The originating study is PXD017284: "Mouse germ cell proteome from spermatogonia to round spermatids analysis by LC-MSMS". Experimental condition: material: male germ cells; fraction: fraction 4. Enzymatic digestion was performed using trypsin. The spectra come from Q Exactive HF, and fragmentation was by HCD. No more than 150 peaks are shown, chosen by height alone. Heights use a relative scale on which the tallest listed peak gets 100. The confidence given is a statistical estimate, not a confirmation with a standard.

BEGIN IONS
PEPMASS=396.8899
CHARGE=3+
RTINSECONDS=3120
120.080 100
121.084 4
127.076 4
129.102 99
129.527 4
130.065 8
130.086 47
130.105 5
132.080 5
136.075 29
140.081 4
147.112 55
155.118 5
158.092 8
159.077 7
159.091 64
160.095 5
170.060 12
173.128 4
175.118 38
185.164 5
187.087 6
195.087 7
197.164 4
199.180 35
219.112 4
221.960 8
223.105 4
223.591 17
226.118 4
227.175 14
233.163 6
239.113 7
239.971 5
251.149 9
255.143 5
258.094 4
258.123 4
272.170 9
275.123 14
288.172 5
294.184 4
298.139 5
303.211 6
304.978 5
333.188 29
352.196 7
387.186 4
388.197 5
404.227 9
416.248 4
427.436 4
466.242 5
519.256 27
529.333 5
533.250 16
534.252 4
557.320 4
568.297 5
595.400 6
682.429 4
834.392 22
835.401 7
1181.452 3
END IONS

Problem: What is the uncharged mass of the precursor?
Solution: Taking the proton mass 1.00728 off the m/z and then multiplying by 3 gives 1187.648 Da.

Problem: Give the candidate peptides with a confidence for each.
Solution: LLKDSLDAWK
Confidence in the match: confident

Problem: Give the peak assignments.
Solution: 147.112 y1, 333.188 y2, 404.227 y3, 519.256 y4, 834.392 y7, 227.175 b2, 557.320 b5, 129.102 y1-18, 130.086 y1-17, 199.180 a2, 529.333 a5, 387.186 SLDA internal, 159.091 immonium W, 160.095 immonium W isotope, 835.401 y7 isotope

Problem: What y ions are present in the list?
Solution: y1, y2, y3, y4 and y7.

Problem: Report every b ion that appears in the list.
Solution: b2 and b5.